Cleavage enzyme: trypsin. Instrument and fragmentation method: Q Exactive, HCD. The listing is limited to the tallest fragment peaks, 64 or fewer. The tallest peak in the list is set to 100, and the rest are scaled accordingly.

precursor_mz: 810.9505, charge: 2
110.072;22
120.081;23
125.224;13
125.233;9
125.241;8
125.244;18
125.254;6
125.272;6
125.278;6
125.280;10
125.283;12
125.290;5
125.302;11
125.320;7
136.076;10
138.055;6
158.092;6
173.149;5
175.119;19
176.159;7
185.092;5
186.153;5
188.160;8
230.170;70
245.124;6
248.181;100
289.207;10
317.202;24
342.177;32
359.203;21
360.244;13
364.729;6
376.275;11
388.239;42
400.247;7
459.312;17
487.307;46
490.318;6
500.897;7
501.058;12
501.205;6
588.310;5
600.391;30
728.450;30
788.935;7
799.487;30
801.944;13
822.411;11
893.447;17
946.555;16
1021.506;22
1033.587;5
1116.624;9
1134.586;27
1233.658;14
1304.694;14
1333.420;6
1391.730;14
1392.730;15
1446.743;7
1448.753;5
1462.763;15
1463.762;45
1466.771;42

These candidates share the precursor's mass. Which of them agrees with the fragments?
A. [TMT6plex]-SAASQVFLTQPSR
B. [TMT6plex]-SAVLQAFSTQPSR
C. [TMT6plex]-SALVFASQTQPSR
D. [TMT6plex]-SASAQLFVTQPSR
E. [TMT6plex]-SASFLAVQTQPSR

Select B ([TMT6plex]-SAVLQAFSTQPSR). b and y ions that find a matching peak: 8 for A, 17 for B, 10 for C, 8 for D and 8 for E.

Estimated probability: 0.99
Annotated peaks:
120.081  immonium F
158.092  y1-NH3
175.119  y1
185.092  internal-PS
230.170  tag ion
245.124  y2-NH3
289.207  a1
317.202  b1
342.177  y3-NH3
359.203  y3
360.244  a2
388.239  b2
459.312  a3
487.307  b3
588.310  y5
600.391  b4
728.450  b5
799.487  b6
801.944  p-H2O++
822.411  y7
893.447  y8
946.555  b7
1021.506  y9
1033.587  b8
1116.624  b9-H2O
1134.586  y10
1233.658  y11
1304.694  y12